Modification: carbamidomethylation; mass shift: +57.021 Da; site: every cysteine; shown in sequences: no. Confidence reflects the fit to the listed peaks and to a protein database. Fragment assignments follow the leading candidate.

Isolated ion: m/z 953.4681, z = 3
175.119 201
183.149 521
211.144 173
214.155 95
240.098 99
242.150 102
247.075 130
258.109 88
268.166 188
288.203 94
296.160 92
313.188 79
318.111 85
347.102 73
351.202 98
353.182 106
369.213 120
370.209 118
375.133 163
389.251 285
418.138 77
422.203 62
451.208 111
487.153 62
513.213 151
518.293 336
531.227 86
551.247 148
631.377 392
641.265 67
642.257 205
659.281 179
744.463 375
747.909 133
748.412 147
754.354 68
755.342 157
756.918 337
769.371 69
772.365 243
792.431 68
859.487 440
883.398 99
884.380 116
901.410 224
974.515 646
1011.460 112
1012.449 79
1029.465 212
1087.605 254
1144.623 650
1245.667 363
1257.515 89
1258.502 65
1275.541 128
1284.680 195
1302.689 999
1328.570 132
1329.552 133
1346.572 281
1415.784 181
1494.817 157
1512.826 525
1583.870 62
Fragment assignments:
175.119	y1
183.149	internal PI-28
211.144	internal PI
214.155	a2
240.098	internal EQ-18
242.150	b2
247.075	internal MD
258.109	internal EQ
268.166	internal PIG
288.203	y2
296.160	b3-17
313.188	b3
318.111	internal MDA
347.102	internal GCE
353.182	b4-17
369.213	internal PIGT
370.209	b4
375.133	internal QMD
389.251	y3
418.138	internal AGCE
513.213	b5-17
518.293	y4
631.377	y5
641.265	b6-18
642.257	b6-17
659.281	b6
744.463	y6
747.909	y14-18^2+
748.412	y14-18^2+ isotope
754.354	b7-18
755.342	b7-17
756.918	y14^2+
772.365	b7
792.431	y15^2+
859.487	y7
883.398	b8-18
884.380	b8-17
901.410	b8
974.515	y8
1011.460	b9-18
1012.449	b9-17
1029.465	b9
1087.605	y9
1144.623	y10
1245.667	y11
1257.515	b11-18
1258.502	b11-17
1275.541	b11
1284.680	y12-18
1302.689	y12
1328.570	b12-18
1329.552	b12-17
1346.572	b12
1415.784	y13
1494.817	y14-18
1512.826	y14
1583.870	y15
Proposed sequence: QLAGCELEQMDAPIGTGLDDILETIR
Reliability: secure
Modifications: only the fixed ones; Elemental formula: C120H200N32O44S2; Mass error: -0.5 ppm; Explained intensity: 95%; Backbone bonds with an ion: 22 of 25; Source protein: Phakinin (BFSP2, Q13515); Location: 251-276; Order taken from the database: Q1-L2, C5-E6, M10-D11

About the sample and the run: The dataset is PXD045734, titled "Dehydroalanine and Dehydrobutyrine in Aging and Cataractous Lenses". Organism of origin: Homo sapiens. The sample: material: lens fiber cells; extract: urea-insoluble fraction. Proteins were cut into peptides with trypsin. Measured on Q Exactive (HCD).